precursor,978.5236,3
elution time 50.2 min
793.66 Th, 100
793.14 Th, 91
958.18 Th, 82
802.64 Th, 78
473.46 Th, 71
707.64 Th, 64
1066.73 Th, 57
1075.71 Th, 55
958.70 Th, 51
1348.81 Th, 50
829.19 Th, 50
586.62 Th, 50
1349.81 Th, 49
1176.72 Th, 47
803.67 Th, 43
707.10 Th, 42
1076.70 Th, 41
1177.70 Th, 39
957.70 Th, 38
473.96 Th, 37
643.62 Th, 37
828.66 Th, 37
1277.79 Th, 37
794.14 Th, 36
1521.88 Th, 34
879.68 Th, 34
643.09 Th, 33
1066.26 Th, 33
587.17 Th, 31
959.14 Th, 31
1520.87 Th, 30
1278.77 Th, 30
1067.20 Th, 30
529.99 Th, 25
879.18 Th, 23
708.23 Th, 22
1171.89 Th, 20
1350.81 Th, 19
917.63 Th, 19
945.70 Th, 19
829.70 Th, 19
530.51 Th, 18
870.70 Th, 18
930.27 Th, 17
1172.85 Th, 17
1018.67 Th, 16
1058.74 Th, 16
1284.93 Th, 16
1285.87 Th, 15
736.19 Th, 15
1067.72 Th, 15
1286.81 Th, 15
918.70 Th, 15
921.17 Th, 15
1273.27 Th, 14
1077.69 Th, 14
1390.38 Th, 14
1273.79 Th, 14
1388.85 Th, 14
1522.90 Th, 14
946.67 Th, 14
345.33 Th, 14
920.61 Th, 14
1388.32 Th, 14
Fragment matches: 793.14 (b10++), 958.18 (b14++), 802.64 (y7+ or a3+), 473.46 (b2+ or b4++), 1075.71 (y10+), 1348.81 (y13+), 586.62 (b6++), 1349.81 (y13+ M+1), 1176.72 (y11+), 707.10 (b8++), 1076.70 (y10+ M+1), 1177.70 (y11+ M+1), 828.66 (b11++), 1277.79 (y12+), 1521.88 (y15+ M+1), 643.09 (b7++), 1066.26 (b16++), 1520.87 (y15+), 1278.77 (y12+ M+1), 529.99 (b5++), 879.18 (b12++), 1171.89 (b6+), 917.63 (y8+), 945.70 (b4+), 1172.85 (b6+ M+1), 1018.67 (y9+), 1058.74 (b5+), 1284.93 (b7+), 1285.87 (b7+ M+1), 946.67 (b4+ M+1), 345.33 (b1+), 920.61 (b13-H2O++)
Candidate peptides:
- [+229.1629]-DQK[+229.1629]DLILQGDATTGTDGNLELTR isolated at M+1 0.70
- [+229.1629]-DQ[+0.9840]K[+229.1629]DLILQGDATTGTDGNLELTR 0.10
- [+229.1629]-DQK[+229.1629]DLILQ[+0.9840]GDATTGTDGNLELTR 0.05

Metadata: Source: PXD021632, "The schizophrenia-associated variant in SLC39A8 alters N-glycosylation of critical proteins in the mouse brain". Recorded for this sample: organism: Mus musculus; material: cerebral cortex; time: adult; extract: N-glycopeptides (HILIC and multi-lectin enrichment, PNGase F deglycosylated); fraction: 12. Digestion: trypsin. Data were collected with CID fragmentation on Orbitrap Fusion Lumos. Expect fragment mass errors of up to 0.5 m/z.